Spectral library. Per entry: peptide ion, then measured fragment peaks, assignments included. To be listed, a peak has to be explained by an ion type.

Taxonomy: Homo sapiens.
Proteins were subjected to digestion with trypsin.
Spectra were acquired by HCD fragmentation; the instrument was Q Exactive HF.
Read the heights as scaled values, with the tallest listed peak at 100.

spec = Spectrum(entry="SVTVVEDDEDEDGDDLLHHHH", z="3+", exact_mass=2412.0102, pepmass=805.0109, peakList=[(102.055, 5, "immonium E"), (110.072, 36, "immonium H"), (156.077, 40, "y1"), (159.113, 100, "a2"), (187.108, 45, "b2"), (270.145, 56, "b3-H2O"), (275.125, 33, "y2-H2O"), (288.156, 27, "b3"), (293.135, 16, "y2"), (369.213, 29, "b4-H2O"), (430.195, 17, "y3"), (567.253, 13, "y4"), (662.790, 5, "y11++"), (793.419, 5, "y6"), (908.445, 6, "y7"), (964.370, 6, "y16++"), (1013.907, 12, "y17++"), (1080.492, 16, "y9")])
Match probability: 0.99

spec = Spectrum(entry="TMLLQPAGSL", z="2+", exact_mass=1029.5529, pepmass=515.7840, peakList=[(101.071, 13, "immonium Q"), (104.053, 4, "immonium M"), (117.066, 7, "int(GS-CO)"), (132.102, 50, "y1"), (141.102, 21, "int(PA-CO)"), (145.061, 15, "int(GS)"), (169.097, 29, "int(PA)"), (198.088, 2, "int(AGS-H2O)"), (199.181, 14, "int(LL-CO)"), (201.123, 13, "y2-H2O"), (205.101, 59, "a2"), (216.098, 5, "int(AGS)"), (217.137, 5, "int(ML-CO)"), (219.134, 25, "y2"), (226.119, 24, "int(QP)"), (227.175, 12, "int(LL)"), (233.096, 100, "b2"), (242.150, 11, "int(LQ)"), (245.132, 6, "int(ML)"), (258.145, 12, "y3-H2O"), (276.155, 7, "y3"), (297.155, 4, "int(QPA)"), (313.151, 21, "int(PAGS)"), (328.170, 5, "b3-H2O"), (329.183, 9, "y4-H2O"), (346.179, 54, "b3"), (347.190, 4, "y4"), (355.233, 9, "int(LLQ)"), (358.216, 2, "int(MLL)"), (426.235, 25, "y5-H2O"), (431.269, 4, "a4"), (444.246, 54, "y5"), (459.264, 12, "b4"), (554.293, 10, "y6-H2O"), (569.315, 4, "b5-H2O"), (587.323, 10, "b5")])
Match probability: 0.99

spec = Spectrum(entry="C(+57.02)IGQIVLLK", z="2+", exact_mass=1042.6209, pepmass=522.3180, peakList=[(101.072, 1, "immonium Q"), (129.102, 9, "y1-H2O"), (130.086, 8, "y1-NH3"), (133.043, 15, "a1"), (147.113, 15, "y1"), (171.113, 2, "int(IG)"), (186.088, 10, "int(GQ)"), (213.160, 6, "int(IV)"), (246.127, 100, "a2"), (260.197, 8, "y2"), (274.122, 6, "b2"), (299.171, 20, "int(IGQ)"), (326.244, 2, "int(IVL)"), (331.145, 2, "b3"), (341.219, 1, "int(QIV)"), (373.281, 13, "y3"), (398.240, 13, "int(GQIV)"), (412.257, 5, "int(IGQI)"), (459.201, 1, "b4"), (472.351, 6, "y4"), (572.288, 1, "b5"), (585.434, 2, "y5"), (770.514, 29, "y7")])
Match probability: 0.99

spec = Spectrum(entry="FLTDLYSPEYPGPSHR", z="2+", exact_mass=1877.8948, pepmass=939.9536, peakList=[(120.081, 66, "immonium F"), (127.087, 11, "int(PG-CO)"), (136.076, 75, "immonium Y"), (155.082, 29, "int(PG)"), (175.119, 31, "y1"), (197.129, 12, "int(LT-H2O)"), (201.124, 17, "int(DL-CO)"), (215.139, 10, "int(LT)"), (229.118, 38, "int(DL)"), (233.165, 60, "a2"), (261.159, 57, "b2"), (312.156, 14, "int(LTD-H2O)"), (330.165, 52, "int(LTD)"), (477.235, 41, "b4"), (553.284, 9, "y5"), (650.338, 82, "y6"), (813.398, 37, "y7"), (1039.498, 100, "y9"), (1126.527, 93, "y10"), (1289.585, 65, "y11"), (1402.675, 12, "y12")])
Match probability: 0.99

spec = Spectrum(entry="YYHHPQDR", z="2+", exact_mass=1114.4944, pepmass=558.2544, peakList=[(110.072, 73, "immonium H"), (136.076, 29, "immonium Y"), (175.119, 28, "y1"), (235.119, 3, "int(HP)"), (247.131, 4, "int(HH-CO)"), (275.125, 22, "int(HH)"), (299.139, 15, "a2"), (301.129, 6, "b4++"), (326.662, 12, "y5++"), (395.193, 6, "y6++"), (446.183, 14, "b3-H2O"), (464.192, 34, "b3"), (498.230, 5, "y4-NH3"), (515.258, 100, "y4"), (634.301, 3, "y5-H2O"), (652.317, 52, "y5"), (789.374, 15, "y6")])
Match probability: 0.95